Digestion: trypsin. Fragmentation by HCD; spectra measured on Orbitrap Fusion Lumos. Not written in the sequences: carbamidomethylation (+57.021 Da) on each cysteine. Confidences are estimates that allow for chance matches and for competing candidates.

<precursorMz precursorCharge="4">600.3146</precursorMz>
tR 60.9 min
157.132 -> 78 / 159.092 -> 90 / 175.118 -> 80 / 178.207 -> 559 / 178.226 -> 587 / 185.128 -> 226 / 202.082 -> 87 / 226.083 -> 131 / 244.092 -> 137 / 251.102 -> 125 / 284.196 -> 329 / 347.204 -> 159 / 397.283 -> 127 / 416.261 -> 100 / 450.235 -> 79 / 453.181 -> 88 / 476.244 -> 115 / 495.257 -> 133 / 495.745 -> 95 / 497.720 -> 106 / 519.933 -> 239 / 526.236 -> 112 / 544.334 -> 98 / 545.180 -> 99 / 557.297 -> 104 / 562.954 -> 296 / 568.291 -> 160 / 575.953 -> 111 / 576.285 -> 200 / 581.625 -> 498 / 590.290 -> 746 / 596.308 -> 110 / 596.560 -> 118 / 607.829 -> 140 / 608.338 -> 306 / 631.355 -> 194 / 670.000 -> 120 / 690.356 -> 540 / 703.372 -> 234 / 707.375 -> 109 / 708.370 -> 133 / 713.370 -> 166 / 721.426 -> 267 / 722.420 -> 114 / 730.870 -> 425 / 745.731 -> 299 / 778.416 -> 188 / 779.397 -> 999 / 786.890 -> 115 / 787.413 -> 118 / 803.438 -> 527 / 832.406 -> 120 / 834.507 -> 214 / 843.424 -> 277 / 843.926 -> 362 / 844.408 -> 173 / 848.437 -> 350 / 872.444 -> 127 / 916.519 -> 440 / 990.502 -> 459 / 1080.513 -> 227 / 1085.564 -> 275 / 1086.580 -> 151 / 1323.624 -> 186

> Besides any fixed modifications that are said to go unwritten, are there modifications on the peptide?
Yes, as follows: a diglycine remnant of ubiquitin on K4.

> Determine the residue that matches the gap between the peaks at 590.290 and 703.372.
Gap of 113.082 observed, consistent with residue mass 113.084 for leucine or isoleucine (L/I).

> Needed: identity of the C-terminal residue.
Residue: arginine (R).

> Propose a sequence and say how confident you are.
YGLK[GG]HLTEEKPDGLINEATR
Confidence: 98%

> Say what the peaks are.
[(590.290, "y5"), (843.926, "y15²⁺ isotope"), (848.437, "b14²⁺"), (284.196, "internal GLI"), (745.731, "y19³⁺"), (843.424, "y15²⁺"), (1085.564, "y10"), (703.372, "y6"), (713.370, "b5"), (347.204, "y3"), (708.370, "b18³⁺"), (476.244, "y4"), (786.890, "y14²⁺"), (175.118, "y1")]